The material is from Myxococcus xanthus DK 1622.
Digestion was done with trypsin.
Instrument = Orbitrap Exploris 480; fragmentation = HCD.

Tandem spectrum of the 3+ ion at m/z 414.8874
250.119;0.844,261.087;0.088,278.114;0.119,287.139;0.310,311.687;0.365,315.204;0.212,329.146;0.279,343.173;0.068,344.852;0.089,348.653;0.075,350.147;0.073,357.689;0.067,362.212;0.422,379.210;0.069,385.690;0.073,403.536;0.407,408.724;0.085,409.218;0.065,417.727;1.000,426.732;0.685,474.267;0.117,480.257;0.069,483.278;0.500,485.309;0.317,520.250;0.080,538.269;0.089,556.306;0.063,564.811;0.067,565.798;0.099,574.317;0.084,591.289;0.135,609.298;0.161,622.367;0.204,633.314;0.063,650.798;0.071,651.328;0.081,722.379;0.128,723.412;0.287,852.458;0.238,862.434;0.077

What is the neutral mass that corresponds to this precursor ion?
The m/z less the proton mass (1.00728), all multiplied by 3, is 1241.640 Da.

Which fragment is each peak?
250.119 (a2), 261.087 (b2-NH3), 278.114 (b2), 311.687 (y6^2), 315.204 (y3), 362.212 (y7^2), 379.210 (internal HGIA), 409.218 (internal THGI), 417.727 (y8-H2O^2), 426.732 (y8^2), 474.267 (y9-H2O^2), 483.278 (y9^2), 485.309 (y5), 564.811 (y10^2), 622.367 (y6), 723.412 (y7), 852.458 (y8)

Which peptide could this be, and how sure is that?
#1 NYIETHGIAPK (0.99)

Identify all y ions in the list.
y3, y5, y6, y7, y8, y9 and y10.